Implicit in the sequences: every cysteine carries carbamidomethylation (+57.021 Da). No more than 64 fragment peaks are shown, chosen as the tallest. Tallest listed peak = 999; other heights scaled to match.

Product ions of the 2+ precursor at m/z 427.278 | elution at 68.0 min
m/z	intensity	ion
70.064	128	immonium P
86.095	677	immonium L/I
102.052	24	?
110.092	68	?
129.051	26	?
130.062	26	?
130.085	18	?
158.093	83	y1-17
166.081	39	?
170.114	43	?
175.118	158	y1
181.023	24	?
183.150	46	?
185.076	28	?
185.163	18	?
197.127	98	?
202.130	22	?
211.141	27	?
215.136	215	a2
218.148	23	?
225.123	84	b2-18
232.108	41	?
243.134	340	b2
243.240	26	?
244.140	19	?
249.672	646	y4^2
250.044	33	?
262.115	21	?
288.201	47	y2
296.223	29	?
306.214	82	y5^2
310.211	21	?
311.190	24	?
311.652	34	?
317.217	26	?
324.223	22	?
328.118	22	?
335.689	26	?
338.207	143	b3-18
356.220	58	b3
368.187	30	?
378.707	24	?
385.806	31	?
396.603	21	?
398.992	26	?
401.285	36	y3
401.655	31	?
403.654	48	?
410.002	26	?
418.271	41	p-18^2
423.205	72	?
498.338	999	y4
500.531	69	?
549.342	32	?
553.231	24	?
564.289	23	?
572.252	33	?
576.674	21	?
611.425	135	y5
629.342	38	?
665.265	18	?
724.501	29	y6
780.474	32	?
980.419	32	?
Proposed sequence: ELLPLLR (outside chance) / ELLPIIR (outside chance) / EIIPLLR (outside chance) / ELLPILR (outside chance)
I/L variants: identical fragment masses.

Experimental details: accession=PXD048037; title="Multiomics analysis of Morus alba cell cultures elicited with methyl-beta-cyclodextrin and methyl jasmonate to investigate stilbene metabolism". This sample is of Morus alba origin. The sample: material: suspension culture cells; extract: total protein, phenol extraction, tryptic digest. The enzyme used for digestion was trypsin. MS instrument: 6550 iFunnel Q-TOF LC/MS | fragmentation: CID.